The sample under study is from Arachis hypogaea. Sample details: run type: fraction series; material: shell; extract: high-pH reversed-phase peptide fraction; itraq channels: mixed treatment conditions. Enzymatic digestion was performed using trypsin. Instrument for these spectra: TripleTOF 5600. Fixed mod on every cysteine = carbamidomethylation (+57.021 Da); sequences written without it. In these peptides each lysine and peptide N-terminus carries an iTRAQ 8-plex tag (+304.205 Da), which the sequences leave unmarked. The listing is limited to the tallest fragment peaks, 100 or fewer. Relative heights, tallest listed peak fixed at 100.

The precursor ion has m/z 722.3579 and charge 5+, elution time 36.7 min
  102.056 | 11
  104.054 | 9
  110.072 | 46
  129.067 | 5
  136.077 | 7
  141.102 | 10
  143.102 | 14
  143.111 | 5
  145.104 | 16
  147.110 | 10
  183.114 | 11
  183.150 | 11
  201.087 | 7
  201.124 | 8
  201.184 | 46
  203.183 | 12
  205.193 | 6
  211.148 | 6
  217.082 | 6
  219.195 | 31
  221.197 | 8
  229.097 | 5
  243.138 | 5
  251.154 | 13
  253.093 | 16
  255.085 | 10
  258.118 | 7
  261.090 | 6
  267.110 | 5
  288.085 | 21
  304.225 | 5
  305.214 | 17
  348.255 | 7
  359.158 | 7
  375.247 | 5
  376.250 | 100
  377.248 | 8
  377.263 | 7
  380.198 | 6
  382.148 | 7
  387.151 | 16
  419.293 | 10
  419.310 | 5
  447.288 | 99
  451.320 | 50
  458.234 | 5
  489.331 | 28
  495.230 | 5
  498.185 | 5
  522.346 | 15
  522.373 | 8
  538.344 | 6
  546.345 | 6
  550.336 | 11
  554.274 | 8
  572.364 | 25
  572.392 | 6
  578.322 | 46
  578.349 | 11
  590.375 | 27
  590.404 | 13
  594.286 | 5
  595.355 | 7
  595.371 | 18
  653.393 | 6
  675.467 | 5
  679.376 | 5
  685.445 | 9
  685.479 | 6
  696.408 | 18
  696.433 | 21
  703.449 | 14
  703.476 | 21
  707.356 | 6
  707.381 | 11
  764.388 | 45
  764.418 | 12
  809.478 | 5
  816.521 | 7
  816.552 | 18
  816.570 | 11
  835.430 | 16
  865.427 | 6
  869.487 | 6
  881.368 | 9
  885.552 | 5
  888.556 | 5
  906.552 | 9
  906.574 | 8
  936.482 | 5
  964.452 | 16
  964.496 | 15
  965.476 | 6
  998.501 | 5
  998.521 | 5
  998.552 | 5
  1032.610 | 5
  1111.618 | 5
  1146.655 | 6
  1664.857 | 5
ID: AAMEGAEVGDDVLEHDPTAFHLESEMAK
Certainty: almost certain, 99%
Runners-up: none close
PTMs: only the fixed ones
Calculated mass: 3606.7432 Da
Error: +2.8 ppm
Matched intensity: 45%
Backbone bonds with an ion: 14 of 27
Peak identities:
- imm(E), 102.06
- imm(M), 104.05
- imm(H), 110.07
- GDD internal, 288.09
- tag ion, 305.21
- a1, 348.26
- b1, 376.25
- EGAE internal, 387.15
- a2, 419.29
- b2, 447.29
- y1, 451.32
- y2, 522.35
- a3, 550.34
- PTAFH internal, 554.27
- b3, 578.32
- y3, 653.39
- a4, 679.38
- b4, 707.38
- b5, 764.39
- y4-H2O, 764.42
- b6, 835.43
- y5, 869.49
- a7, 936.48
- b7, 964.45
- y6, 998.52
- y7, 1111.62
- y12, 1664.86